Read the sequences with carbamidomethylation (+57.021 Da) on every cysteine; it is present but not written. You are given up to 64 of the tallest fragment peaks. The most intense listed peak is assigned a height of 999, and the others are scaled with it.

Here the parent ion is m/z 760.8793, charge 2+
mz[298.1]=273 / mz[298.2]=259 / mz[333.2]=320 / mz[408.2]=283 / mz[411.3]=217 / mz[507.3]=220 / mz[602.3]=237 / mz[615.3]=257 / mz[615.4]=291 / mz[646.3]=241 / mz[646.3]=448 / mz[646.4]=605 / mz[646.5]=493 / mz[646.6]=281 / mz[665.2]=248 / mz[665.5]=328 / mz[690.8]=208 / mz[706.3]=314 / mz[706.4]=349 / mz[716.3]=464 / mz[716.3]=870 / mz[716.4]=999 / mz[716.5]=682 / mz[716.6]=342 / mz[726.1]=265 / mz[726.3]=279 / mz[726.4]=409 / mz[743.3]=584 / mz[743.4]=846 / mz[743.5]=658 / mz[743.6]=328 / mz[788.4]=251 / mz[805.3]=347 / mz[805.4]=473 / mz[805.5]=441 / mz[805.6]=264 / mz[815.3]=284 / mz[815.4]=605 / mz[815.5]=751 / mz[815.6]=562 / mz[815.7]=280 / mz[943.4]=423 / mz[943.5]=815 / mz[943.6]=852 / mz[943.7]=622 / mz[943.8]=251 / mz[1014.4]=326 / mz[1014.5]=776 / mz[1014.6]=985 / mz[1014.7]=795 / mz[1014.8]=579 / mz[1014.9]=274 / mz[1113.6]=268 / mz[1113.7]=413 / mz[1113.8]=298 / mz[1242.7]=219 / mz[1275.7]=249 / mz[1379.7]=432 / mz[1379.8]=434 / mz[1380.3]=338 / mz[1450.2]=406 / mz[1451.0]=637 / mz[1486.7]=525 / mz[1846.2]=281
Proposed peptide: MFEVAQVNEQVAR
Match confidence: 90%
Other candidates: n/a
Formula: C65H105N19O21S
Monoisotopic mass: 1519.7453 Da
Share of listed intensity explained: 22%
Bonds covered: 8 of 12
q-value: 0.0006
Source protein: Large ribosomal subunit protein uL16 (rplP, Q6MSN2)
Residues: 103-115
Observed mass: 1519.744 Da
Cleavage: one end was not made by the enzyme
Labelled peaks:
mz[298.1]=273 <n/a> / mz[298.2]=259 <n/a> / mz[333.2]=320 <n/a> / mz[408.2]=283 <b3> / mz[411.3]=217 <n/a> / mz[507.3]=220 <b4> / mz[602.3]=237 <y5> / mz[615.3]=257 <n/a> / mz[615.4]=291 <n/a> / mz[646.3]=241 <n/a> / mz[646.3]=448 <n/a> / mz[646.4]=605 <n/a> / mz[646.5]=493 <n/a> / mz[646.6]=281 <n/a> / mz[665.2]=248 <n/a> / mz[665.5]=328 <n/a> / mz[690.8]=208 <n/a> / mz[706.3]=314 <n/a> / mz[706.4]=349 <b6> / mz[716.3]=464 <n/a> / mz[716.3]=870 <n/a> / mz[716.4]=999 <y6> / mz[716.5]=682 <n/a> / mz[716.6]=342 <n/a> / mz[726.1]=265 <n/a> / mz[726.3]=279 <n/a> / mz[726.4]=409 <n/a> / mz[743.3]=584 <n/a> / mz[743.4]=846 <n/a> / mz[743.5]=658 <n/a> / mz[743.6]=328 <n/a> / mz[788.4]=251 <b7-NH3> / mz[805.3]=347 <n/a> / mz[805.4]=473 <b7> / mz[805.5]=441 <n/a> / mz[805.6]=264 <n/a> / mz[815.3]=284 <n/a> / mz[815.4]=605 <n/a> / mz[815.5]=751 <y7> / mz[815.6]=562 <n/a> / mz[815.7]=280 <n/a> / mz[943.4]=423 <n/a> / mz[943.5]=815 <n/a> / mz[943.6]=852 <y8> / mz[943.7]=622 <n/a> / mz[943.8]=251 <n/a> / mz[1014.4]=326 <n/a> / mz[1014.5]=776 <n/a> / mz[1014.6]=985 <y9> / mz[1014.7]=795 <n/a> / mz[1014.8]=579 <n/a> / mz[1014.9]=274 <n/a> / mz[1113.6]=268 <n/a> / mz[1113.7]=413 <y10> / mz[1113.8]=298 <n/a> / mz[1242.7]=219 <y11> / mz[1275.7]=249 <b11> / mz[1379.7]=432 <n/a> / mz[1379.8]=434 <n/a> / mz[1380.3]=338 <n/a> / mz[1450.2]=406 <n/a> / mz[1451.0]=637 <n/a> / mz[1486.7]=525 <n/a> / mz[1846.2]=281 <n/a>

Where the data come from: Species listed for the study: Mycoplasmoides genitalium G37 and Mycoplasma mycoides subsp. capri str. GM12. The study tests whether the surface protein hexosylation system, which uses hexoses cleaved from exogenous oligosaccharides, is conserved in minimal-genome mycoplasmas, including the synthetic minimal bacterium JCVI-Syn3A. Membrane-enriched proteins were digested and analysed by LC-MS/MS to find hexosylated peptides and sites. Conditions of this sample: strain: JCVI-Syn3A; material: membrane-enriched cell fraction; genotype: synthetic minimal genome; medium: SP4 medium with 3 mg/mL maltose; time: stationary phase; extract: trypsin/Lys-C digest, C18 cleanup. Protease for the digest: trypsin. The peptides were measured on LTQ Orbitrap Velos Pro. Fragment m/z values are accurate only to about 0.5.